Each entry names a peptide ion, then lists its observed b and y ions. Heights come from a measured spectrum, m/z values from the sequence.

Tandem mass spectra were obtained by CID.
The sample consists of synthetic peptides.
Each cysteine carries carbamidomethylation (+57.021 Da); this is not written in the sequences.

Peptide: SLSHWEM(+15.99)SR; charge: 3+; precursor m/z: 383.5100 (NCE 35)
(131.58 1) "y2^2"
(175.12 4) "y1"
(201.12 100) "b2"
(205.10 2) "y3^2"
(213.11 2) "b4^2"
(262.15 10) "y2"
(269.62 1) "y4^2"
(288.16 3) "b3"
(306.15 5) "b5^2"
(362.66 28) "y5^2"
(370.67 5) "b6^2"
(409.19 18) "y3"
(425.21 4) "b4"
(431.19 7) "y6^2"
(444.19 14) "b7^2"
(487.71 1) "b8^2"
(531.25 41) "y8^2"
(538.23 21) "y4"
(611.29 1) "b5"
(724.31 21) "y5"
(740.34 1) "b6"
(861.37 1) "y6"

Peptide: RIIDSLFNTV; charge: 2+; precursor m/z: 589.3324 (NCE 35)
(219.13 4) "y2"
(270.19 1) "b2"
(293.17 1) "b5^2"
(333.18 4) "y3"
(349.71 1) "b6^2"
(383.28 3) "b3"
(423.25 1) "b7^2"
(480.25 9) "y4"
(480.27 9) "b8^2"
(498.30 3) "b4"
(530.79 100) "b9^2"
(585.34 1) "b5"
(593.33 1) "y5"
(680.36 1) "y6"
(698.42 14) "b6"
(795.39 2) "y7"
(845.49 18) "b7"
(908.47 1) "y8"
(959.53 12) "b8"
(1021.56 1) "y9"
(1060.58 2) "b9"

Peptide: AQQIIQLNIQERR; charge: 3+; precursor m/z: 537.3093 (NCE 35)
(166.11 1) "y2^2"
(175.12 1) "y1"
(200.10 6) "b2"
(230.63 1) "y3^2"
(328.16 3) "b3"
(331.22 1) "y2"
(351.21 1) "y5^2"
(408.23 1) "y6^2"
(441.25 2) "b4"
(460.26 1) "y3"
(528.80 8) "y8^2"
(554.33 1) "b5"
(585.34 16) "y9^2"
(588.32 1) "y4"
(641.88 12) "y10^2"
(682.39 1) "b6"
(701.41 1) "y5"
(705.91 100) "y11^2"
(718.40 1) "b12^2"
(795.47 1) "b7"
(815.45 1) "y6"
(909.52 1) "b8"
(928.53 1) "y7"
(1022.60 1) "b9"
(1279.70 1) "b11"

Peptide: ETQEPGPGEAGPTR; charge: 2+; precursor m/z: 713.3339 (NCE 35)
(231.10 1) "b2"
(276.17 1) "y2"
(344.17 1) "y7^2"
(359.16 1) "b3"
(373.22 3) "y3"
(392.70 2) "y8^2"
(421.21 1) "y9^2"
(430.24 11) "y4"
(469.74 43) "y10^2"
(488.20 14) "b4"
(501.28 8) "y5"
(534.26 3) "y11^2"
(585.25 1) "b5"
(598.29 6) "y12^2"
(630.32 2) "y6"
(642.27 1) "b6"
(648.81 1) "y13^2"
(687.34 1) "y7"
(739.33 1) "b7"
(784.39 6) "y8"
(796.35 1) "b8"
(841.42 4) "y9"
(925.39 3) "b9"
(938.47 100) "y10"
(996.43 4) "b10"
(1053.45 1) "b11"
(1067.51 7) "y11"
(1150.50 1) "b12"
(1195.57 1) "y12"
(1251.55 1) "b13"

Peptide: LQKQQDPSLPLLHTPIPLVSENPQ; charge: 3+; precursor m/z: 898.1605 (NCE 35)
(358.17 4) "y3"
(370.24 1) "b3"
(371.20 1) "b6^2"
(463.24 1) "b8^2"
(487.21 1) "y4"
(498.30 1) "b4"
(568.31 1) "b10^2"
(574.25 8) "y5"
(626.36 2) "b5"
(666.35 2) "y12^2"
(673.32 3) "y6"
(681.39 2) "b12^2"
(741.39 16) "b6"
(779.44 5) "y14^2"
(786.40 3) "y7"
(800.45 2) "b14^2"
(827.96 3) "y15^2"
(838.44 4) "b7"
(883.45 70) "y8"
(884.50 17) "y16^2"
(905.51 11) "b16^2"
(925.47 1) "b8"
(928.02 1) "y17^2"
(976.55 17) "y18^2"
(996.54 2) "y9"
(1010.58 6) "b18^2"
(1034.06 2) "y19^2"
(1038.56 6) "b9"
(1060.12 66) "b19^2"
(1093.59 1) "y10"
(1098.09 2) "y20^2"
(1103.63 7) "b20^2"
(1162.12 4) "y21^2"
(1168.15 9) "b21^2"
(1194.64 2) "y11"
(1225.18 100) "b22^2"
(1226.17 18) "y22^2"
(1248.69 1) "b11"
(1273.70 1) "b23^2"
(1290.20 1) "y23^2"
(1331.70 1) "y12"
(1361.78 1) "b12"
(1444.78 1) "y13"
(1498.84 1) "b13"
(1654.92 1) "y15"
(1810.02 1) "b16"
(1855.03 1) "y17"

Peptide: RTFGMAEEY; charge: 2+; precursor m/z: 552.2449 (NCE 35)
(182.08 38) "y1"
(231.63 1) "b4^2"
(258.16 6) "b2"
(297.15 1) "b5^2"
(311.12 20) "y2"
(332.67 2) "b6^2"
(405.22 8) "b3"
(440.17 11) "y3"
(462.25 63) "b4"
(511.20 28) "y4"
(593.29 55) "b5"
(642.24 2) "y5"
(664.32 40) "b6"
(699.27 4) "y6"
(793.37 68) "b7"
(846.33 5) "y7"
(922.41 100) "b8"
(947.38 1) "y8"

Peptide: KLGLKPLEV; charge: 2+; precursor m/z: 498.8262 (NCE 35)
(206.65 1) "b4^2"
(242.19 13) "b2"
(247.13 5) "y2"
(270.70 1) "b5^2"
(293.18 1) "y5^2"
(299.21 3) "b3"
(378.24 1) "y7^2"
(412.29 42) "b4"
(434.78 1) "y8^2"
(440.29 58) "b8^2"
(457.27 42) "y4"
(540.39 37) "b5"
(585.36 18) "y5"
(637.44 2) "b6"
(698.44 5) "y6"
(750.52 30) "b7"
(755.47 99) "y7"
(868.55 100) "y8"
(879.57 13) "b8"

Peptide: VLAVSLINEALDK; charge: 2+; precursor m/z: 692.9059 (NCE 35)
(213.16 12) "b2"
(262.14 10) "y2"
(284.20 22) "b3"
(375.22 14) "y3"
(383.27 18) "b4"
(401.72 1) "y7^2"
(446.26 18) "y4"
(458.26 1) "y8^2"
(470.30 8) "b5"
(501.78 1) "y9^2"
(551.31 2) "y10^2"
(575.30 9) "y5"
(583.38 29) "b6"
(586.83 14) "y11^2"
(643.37 3) "y12^2"
(689.35 1) "y6"
(696.47 1) "b7"
(802.43 68) "y7"
(810.51 5) "b8"
(915.51 29) "y8"
(939.55 7) "b9"
(1002.55 100) "y9"
(1010.59 12) "b10"
(1101.61 23) "y10"
(1123.67 11) "b11"
(1172.65 42) "y11"
(1238.70 5) "b12"
(1285.74 1) "y12"

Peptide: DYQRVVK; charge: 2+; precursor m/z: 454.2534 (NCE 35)
(147.11 5) "y1"
(246.18 3) "y2"
(251.18 7) "y4^2"
(279.10 1) "b2"
(282.13 1) "b4^2"
(315.21 3) "y5^2"
(331.67 3) "b5^2"
(345.25 1) "y3"
(381.20 1) "b6^2"
(396.74 100) "y6^2"
(407.16 1) "b3"
(501.35 4) "y4"
(563.26 3) "b4"
(629.41 5) "y5"
(662.33 8) "b5"
(761.39 24) "b6"
(792.47 1) "y6"

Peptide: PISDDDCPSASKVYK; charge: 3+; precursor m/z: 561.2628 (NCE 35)
(211.14 4) "b2"
(298.18 1) "b3"
(310.18 1) "y2"
(348.21 1) "y6^2"
(409.24 1) "y3"
(413.20 2) "b4"
(440.25 13) "y8^2"
(520.27 10) "y9^2"
(528.23 4) "b5"
(537.34 1) "y4"
(577.78 3) "y10^2"
(624.37 2) "y5"
(635.29 4) "y11^2"
(637.27 1) "b12^2"
(643.26 7) "b6"
(686.81 1) "b13^2"
(692.81 5) "y12^2"
(695.41 3) "y6"
(736.32 100) "y13^2"
(768.34 1) "b14^2"
(782.44 3) "y7"
(792.86 18) "y14^2"
(803.29 4) "b7"
(879.49 7) "y8"
(900.34 1) "b8"
(987.37 1) "b9"
(1039.52 1) "y9"
(1058.41 1) "b10"
(1145.44 1) "b11"
(1154.55 1) "y10"
(1269.58 1) "y11"
(1273.54 1) "b12"

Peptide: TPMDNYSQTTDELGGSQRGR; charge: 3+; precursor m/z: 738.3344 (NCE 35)
(232.14 1) "y2"
(302.17 2) "y5^2"
(330.15 6) "b3"
(359.19 3) "y7^2"
(388.24 2) "y3"
(415.73 14) "y8^2"
(445.18 13) "b4"
(480.25 38) "y9^2"
(516.30 2) "y4"
(537.77 8) "y10^2"
(559.22 12) "b5"
(588.29 5) "y11^2"
(603.33 2) "y5"
(638.82 37) "y12^2"
(660.35 9) "y6"
(702.84 38) "y13^2"
(717.38 20) "y7"
(722.28 12) "b6"
(746.36 76) "y14^2"
(809.31 8) "b7"
(827.89 90) "y15^2"
(830.46 7) "y8"
(884.91 100) "y16^2"
(937.37 6) "b8"
(959.50 10) "y9"
(991.43 5) "b18^2"
(1019.94 3) "b19^2"
(1038.42 4) "b9"
(1139.47 1) "b10"
(1175.58 1) "y11"
(1254.49 6) "b11"
(1383.54 2) "b12"
(1654.78 1) "y15"

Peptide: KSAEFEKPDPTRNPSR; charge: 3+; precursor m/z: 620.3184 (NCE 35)
(175.12 1) "y1"
(180.11 1) "y3^2"
(216.13 1) "b2"
(237.13 1) "y4^2"
(262.15 1) "y2"
(282.14 1) "b5^2"
(287.17 1) "b3"
(315.18 1) "y5^2"
(346.67 1) "b6^2"
(359.20 1) "y3"
(365.70 1) "y6^2"
(414.23 100) "y7^2"
(416.21 1) "b4"
(459.24 1) "b8^2"
(473.25 3) "y4"
(520.27 7) "y9^2"
(565.28 2) "b10^2"
(584.32 25) "y10^2"
(629.35 1) "y5"
(648.84 3) "y11^2"
(692.33 6) "b6"
(722.37 14) "y12^2"
(730.40 1) "y6"
(750.88 2) "b13^2"
(786.89 7) "y13^2"
(799.40 1) "b14^2"
(820.42 3) "b7"
(822.41 20) "y14^2"
(827.45 6) "y7"
(842.92 2) "b15^2"
(865.93 51) "y15^2"
(917.47 1) "b8"
(942.48 1) "y8"
(1032.50 29) "b9"
(1039.53 1) "y9"
(1129.55 1) "b10"